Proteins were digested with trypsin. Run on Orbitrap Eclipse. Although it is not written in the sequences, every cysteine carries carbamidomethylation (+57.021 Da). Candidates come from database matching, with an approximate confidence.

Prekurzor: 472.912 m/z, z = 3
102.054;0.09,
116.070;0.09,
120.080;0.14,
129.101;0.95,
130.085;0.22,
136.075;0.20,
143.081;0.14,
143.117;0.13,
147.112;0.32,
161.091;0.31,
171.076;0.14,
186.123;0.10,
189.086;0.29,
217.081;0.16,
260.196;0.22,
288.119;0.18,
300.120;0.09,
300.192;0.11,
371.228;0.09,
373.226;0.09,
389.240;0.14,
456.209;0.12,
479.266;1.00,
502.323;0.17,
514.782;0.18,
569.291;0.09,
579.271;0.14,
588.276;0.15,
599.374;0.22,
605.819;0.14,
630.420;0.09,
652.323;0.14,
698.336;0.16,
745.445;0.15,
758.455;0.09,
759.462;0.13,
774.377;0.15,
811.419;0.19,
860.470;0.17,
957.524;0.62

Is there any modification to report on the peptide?
No modifications to list.

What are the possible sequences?
  TSEAAPDDKIELK (confidence 99%)

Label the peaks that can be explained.
147.11	y(1)
260.20	y(2)
389.24	y(3)
502.32	y(4)
630.42	y(5)
745.45	y(6)
373.23	y(6)++
860.47	y(7)
957.52	y(8)
479.27	y(8)++
514.78	y(9)++
189.09	b(2)
579.27	b(11)++
129.10	y(1)-H2O
130.09	y(1)-NH3
371.23	y(3)-H2O
605.82	y(11)-H2O++
171.08	b(2)-H2O
300.12	b(3)-H2O
161.09	a(2)
143.08	internal AA
217.08	internal SE
288.12	internal SEA
456.21	internal PDDK
569.29	internal PDDKI
698.34	internal PDDKIE
102.05	immonium E

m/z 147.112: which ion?
The ion observed at m/z 147.112 is y(1). It represents the last residue (K), charge 1+.